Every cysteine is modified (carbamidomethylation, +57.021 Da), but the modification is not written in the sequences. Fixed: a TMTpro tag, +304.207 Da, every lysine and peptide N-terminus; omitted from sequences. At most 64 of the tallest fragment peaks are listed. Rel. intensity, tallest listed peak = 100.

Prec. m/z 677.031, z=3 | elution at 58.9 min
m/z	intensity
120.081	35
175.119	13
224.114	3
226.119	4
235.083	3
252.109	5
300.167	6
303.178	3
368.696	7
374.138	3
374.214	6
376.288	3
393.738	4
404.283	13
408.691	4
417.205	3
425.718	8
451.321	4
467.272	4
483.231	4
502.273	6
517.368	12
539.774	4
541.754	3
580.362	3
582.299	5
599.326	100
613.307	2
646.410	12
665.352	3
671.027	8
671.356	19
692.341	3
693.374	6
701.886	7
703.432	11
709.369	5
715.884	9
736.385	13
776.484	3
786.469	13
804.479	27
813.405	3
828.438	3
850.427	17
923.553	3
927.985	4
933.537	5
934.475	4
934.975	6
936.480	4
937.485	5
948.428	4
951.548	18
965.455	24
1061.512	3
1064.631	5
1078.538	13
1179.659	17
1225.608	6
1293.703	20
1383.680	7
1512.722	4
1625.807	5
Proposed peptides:
1. VLEGTFLDNHPQAQR - 99%
Modifications: only the fixed ones
Elemental formula: C83[13C]7H142N24[15N]2O27
Theoretical neutral mass: 2028.0713 Da
Intensity explained: 89%
Cleavages seen: 14 of 14
Observed mass: 2028.071 Da
Peptide ends: one end was not made by the enzyme
Peak identities:
  599.326 y5
  120.081 F immonium
  804.479 b5
  965.455 y8
  1293.703 b9
  671.356 p-NH3(3+)
  951.548 b6
  850.427 y7
  1179.659 b8
  736.385 y6
  786.469 b5-H2O
  404.283 b1
  175.119 y1
  1078.538 y9
  646.410 b3
  517.368 b2
  703.432 b4
  715.884 b10(2+)
  425.718 y7(2+)
  671.027 p-H2O(3+)
  1383.680 y12
  368.696 y6(2+)
  374.214 y3
  1225.608 y10
  502.273 y4
  300.167 y5(2+)
  582.299 y5-NH3
  1064.631 b7
  933.537 b6-H2O
  1625.807 y14
  252.109 int(NH)
  539.774 y9(2+)
  948.428 y8-NH3
  226.119 int(PQ)
  1512.722 y13
  927.985 b14(2+)
  483.231 y8(2+)
  813.405 y14(2+)
  376.288 a1
  776.484 a5
  417.205 y7-NH3(2+)
  828.438 b12(2+)
  303.178 y2
  923.553 a6
  224.114 int(NH-CO)
  1061.512 y9-NH3
  692.341 y12(2+)
  613.307 y10(2+)

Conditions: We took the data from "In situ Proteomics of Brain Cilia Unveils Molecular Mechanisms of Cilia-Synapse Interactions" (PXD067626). Organism(s): Mus musculus. Conditions of this sample: extract: streptavidin-enriched biotinylated proteins; fraction: fraction 5. Proteolytic enzyme: trypsin. Fragmentation | HCD.